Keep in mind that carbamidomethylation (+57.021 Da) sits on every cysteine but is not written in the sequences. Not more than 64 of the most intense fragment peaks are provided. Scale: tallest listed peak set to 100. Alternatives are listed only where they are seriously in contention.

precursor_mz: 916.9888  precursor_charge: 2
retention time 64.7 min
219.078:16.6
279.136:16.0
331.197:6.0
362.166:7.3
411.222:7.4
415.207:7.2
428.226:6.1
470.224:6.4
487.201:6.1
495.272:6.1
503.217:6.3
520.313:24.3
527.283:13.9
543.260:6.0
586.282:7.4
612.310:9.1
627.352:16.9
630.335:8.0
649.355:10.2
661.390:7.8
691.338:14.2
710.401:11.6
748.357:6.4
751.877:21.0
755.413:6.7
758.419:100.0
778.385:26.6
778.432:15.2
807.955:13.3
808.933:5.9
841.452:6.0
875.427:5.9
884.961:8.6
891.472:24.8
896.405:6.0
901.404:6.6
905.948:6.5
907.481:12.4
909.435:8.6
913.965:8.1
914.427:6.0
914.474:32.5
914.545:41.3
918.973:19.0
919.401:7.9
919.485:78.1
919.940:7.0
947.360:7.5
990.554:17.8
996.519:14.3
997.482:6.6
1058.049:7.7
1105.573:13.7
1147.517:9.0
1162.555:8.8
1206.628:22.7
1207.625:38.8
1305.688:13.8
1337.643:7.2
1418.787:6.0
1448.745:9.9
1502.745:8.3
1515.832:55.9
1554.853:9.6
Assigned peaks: {"y4": 520.313, "y5 +E": 649.355, "y7 +EL": 891.472, "y8 +V": 990.554, "y9 +D": 1105.573, "y10 +T": 1206.628, "y11 +V": 1305.688, "y12 +L": 1418.787, "y13 +P": 1515.832, "y13(2+)": 758.419, "y14(2+) +V": 807.955, "b2 +SM": 219.078, "b4 +VP": 415.207, "b6 +LV": 627.352, "b7-H2O": 710.401}
Peptide: SMVPLVTDVELEPYIK
Assignment confidence: almost certain
Runners-up: none in contention
Precursor error: -0.6 ppm; Explained intensity: 37%; Backbone bonds with an ion: 10 of 15; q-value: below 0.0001; Observed mass: 1831.963 Da; Residues the ladder does not order: S1-M2, E10-L11, P13-K16

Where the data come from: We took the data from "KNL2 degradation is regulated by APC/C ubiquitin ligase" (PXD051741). The sample was taken from Arabidopsis thaliana. Recorded for this sample: extract: IgG bead affinity purification, in-gel tryptic digest. Proteolytic enzyme: trypsin. The instrument was maXis.